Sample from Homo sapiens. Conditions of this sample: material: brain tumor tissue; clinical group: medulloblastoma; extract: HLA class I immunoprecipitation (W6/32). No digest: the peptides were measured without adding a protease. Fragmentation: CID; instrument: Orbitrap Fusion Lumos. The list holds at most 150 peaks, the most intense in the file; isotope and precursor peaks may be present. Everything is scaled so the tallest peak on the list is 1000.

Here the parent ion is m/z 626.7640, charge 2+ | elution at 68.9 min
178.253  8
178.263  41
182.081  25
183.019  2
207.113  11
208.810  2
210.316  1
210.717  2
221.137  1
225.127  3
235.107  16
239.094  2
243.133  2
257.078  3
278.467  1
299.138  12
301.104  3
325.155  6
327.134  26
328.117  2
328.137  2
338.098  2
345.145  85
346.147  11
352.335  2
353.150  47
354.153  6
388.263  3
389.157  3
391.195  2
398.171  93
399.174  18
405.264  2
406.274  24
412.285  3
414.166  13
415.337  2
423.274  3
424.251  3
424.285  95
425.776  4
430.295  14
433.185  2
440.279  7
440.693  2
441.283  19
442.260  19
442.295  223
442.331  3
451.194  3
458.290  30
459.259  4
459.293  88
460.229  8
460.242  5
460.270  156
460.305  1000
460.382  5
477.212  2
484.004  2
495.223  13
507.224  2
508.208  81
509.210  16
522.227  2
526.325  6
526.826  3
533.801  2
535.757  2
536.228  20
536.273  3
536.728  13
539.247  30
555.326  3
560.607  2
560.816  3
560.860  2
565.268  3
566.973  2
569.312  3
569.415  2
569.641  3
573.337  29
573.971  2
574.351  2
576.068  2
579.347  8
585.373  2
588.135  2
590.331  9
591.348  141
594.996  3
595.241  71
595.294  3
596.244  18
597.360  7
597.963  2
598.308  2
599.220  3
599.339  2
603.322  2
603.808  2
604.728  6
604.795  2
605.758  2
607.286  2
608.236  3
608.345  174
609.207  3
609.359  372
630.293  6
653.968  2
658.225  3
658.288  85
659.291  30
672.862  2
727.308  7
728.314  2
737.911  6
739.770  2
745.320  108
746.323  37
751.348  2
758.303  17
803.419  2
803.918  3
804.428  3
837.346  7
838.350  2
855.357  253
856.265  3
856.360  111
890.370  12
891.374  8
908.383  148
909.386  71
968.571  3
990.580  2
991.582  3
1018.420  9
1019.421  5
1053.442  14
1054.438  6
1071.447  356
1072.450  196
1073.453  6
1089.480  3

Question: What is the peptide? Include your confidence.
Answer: YAYPYSYYY
Certainty: 99%
Also possible: n/a

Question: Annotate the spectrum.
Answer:
m/z 182.081: y1
m/z 207.113: a2
m/z 235.107: b2
m/z 327.134: y2-H2O
m/z 328.137: y2-H2O 13C
m/z 345.145: y2
m/z 346.147: y2 13C
m/z 398.171: b3
m/z 399.174: b3 13C
m/z 414.166: YSY internal
m/z 477.212: b4-H2O
m/z 495.223: b4
m/z 508.208: y3
m/z 509.210: y3 13C
m/z 595.241: y4
m/z 596.244: y4 13C
m/z 630.293: a5
m/z 658.288: b5
m/z 659.291: b5 13C
m/z 727.308: b6-H2O
m/z 728.314: b6-H2O 13C
m/z 745.320: b6
m/z 746.323: b6 13C
m/z 758.303: y5
m/z 837.346: y6-H2O
m/z 838.350: y6-H2O 13C
m/z 855.357: y6
m/z 856.360: y6 13C
m/z 890.370: b7-H2O
m/z 891.374: b7-H2O 13C
m/z 908.383: b7
m/z 909.386: b7 13C
m/z 1018.420: y7
m/z 1019.421: y7 13C
m/z 1053.442: b8-H2O
m/z 1054.438: b8-H2O 13C
m/z 1071.447: b8
m/z 1072.450: b8 13C
m/z 1073.453: b8 13C2

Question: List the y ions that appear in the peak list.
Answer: y1, y2, y3, y4, y5, y6 and y7.